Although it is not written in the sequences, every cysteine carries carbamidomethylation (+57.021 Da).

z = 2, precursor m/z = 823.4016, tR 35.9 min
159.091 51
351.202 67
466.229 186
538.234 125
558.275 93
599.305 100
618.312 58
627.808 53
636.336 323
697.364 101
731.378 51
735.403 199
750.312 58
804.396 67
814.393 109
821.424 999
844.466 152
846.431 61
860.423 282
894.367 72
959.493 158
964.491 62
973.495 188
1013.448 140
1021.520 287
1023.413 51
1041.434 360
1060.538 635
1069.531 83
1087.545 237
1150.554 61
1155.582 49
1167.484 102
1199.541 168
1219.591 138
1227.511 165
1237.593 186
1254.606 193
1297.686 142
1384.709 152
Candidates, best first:
1. YDLGHSEIEAWVAR | 0.90
Bond coverage: 6 of 13 | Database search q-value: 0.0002 | Precursor neutral mass: 1644.789 Da | Order not shown by the fragments: Y1-L3, E9-R14
Assignments:
m/z 159.09: imm W
m/z 599.31: y10++
m/z 627.81: y11++
m/z 731.38: y6+
m/z 814.39: parent-H2O++
m/z 844.47: y7+
m/z 973.50: y8+
m/z 1060.54: y9+
m/z 1237.59: y11-NH3+
m/z 1254.61: y11+

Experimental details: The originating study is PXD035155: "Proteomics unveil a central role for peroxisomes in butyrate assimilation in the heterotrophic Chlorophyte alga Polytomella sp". Species of origin: Polytomella sp. SAG 198.80. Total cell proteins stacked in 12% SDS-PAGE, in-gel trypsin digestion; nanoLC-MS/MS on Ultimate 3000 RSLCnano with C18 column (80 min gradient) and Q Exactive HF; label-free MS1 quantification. Proteins were proteolysed with trypsin. Measured on Q Exactive HF.